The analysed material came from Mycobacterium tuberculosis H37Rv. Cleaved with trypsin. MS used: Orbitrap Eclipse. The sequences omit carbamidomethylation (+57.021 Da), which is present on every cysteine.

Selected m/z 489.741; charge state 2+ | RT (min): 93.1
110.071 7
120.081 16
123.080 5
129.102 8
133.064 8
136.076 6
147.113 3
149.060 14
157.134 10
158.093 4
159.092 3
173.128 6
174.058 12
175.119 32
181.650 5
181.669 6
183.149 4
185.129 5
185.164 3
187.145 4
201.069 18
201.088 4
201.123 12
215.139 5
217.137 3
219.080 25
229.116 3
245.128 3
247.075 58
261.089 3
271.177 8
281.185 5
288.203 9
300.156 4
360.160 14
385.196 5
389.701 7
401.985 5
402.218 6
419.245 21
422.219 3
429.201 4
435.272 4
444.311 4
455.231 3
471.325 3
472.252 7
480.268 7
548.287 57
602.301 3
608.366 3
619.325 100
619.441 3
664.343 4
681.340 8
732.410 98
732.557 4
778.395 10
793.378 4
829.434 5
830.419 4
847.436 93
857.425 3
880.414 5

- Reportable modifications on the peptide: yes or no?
  None.

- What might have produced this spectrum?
  MDLAEMLR (prob. 0.99)

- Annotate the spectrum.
  157.134 internal LA-CO, 158.093 y1-NH3, 175.119 y1, 185.129 internal LA, 201.088 internal AE, 219.080 a2, 247.075 b2, 261.089 internal EM, 271.177 y2-NH3, 288.203 y2, 300.156 internal DLA, 360.160 b3, 402.218 y3-NH3, 419.245 y3, 429.201 internal DLAE, 548.287 y4, 602.301 y5-NH3, 619.325 y5, 732.410 y6, 847.436 y7

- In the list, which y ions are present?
  y1, y2, y3, y4, y5, y6 and y7.